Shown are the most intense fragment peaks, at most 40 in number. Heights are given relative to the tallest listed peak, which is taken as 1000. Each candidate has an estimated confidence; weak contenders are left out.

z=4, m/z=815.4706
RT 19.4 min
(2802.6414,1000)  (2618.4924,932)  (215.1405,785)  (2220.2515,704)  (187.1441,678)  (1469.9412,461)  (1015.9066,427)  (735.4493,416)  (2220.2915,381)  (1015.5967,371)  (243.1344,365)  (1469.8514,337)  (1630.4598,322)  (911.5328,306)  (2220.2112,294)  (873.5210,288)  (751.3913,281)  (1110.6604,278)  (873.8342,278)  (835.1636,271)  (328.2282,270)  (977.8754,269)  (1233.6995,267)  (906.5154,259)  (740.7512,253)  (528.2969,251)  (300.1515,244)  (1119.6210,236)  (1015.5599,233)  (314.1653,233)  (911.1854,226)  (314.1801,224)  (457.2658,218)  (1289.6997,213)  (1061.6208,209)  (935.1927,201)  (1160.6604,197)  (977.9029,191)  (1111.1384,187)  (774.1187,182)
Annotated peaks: a2 = 187.1441 | b2 = 215.1405 | int. LE = 243.1344 | b3 = 328.2282 | b4 = 457.2658 | b5 = 528.2969 | y12^2 = 735.4493 | y19^3 = 740.7512 | y22^3 = 835.1636 | y24^3 = 911.1854 | y26^3 = 977.8754 | y27^3 = 1015.5599 | b12 = 1233.6995 | y19 = 2220.2515 | y23 = 2618.4924 | y25 = 2802.6414
Likeliest peptide: TLLEALDAIVPPSRPTDKPLRLPLQDVYK
Confidence in the match: good
Chemical formula: C149H248N38O43
Precursor mass error: +4.5 ppm
Backbone bonds with an ion: 9 of 28
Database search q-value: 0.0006

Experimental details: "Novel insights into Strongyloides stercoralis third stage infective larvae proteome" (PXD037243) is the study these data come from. The sample was obtained from Strongyloides stercoralis. Conditions of this sample: material: infective third-stage larvae (iL3); time: 3 days agar plate culture; extract: RapiGest SF in TEAB lysate, tryptic digest. The proteins were cleaved with trypsin. Note that the instrument was TripleTOF 5600.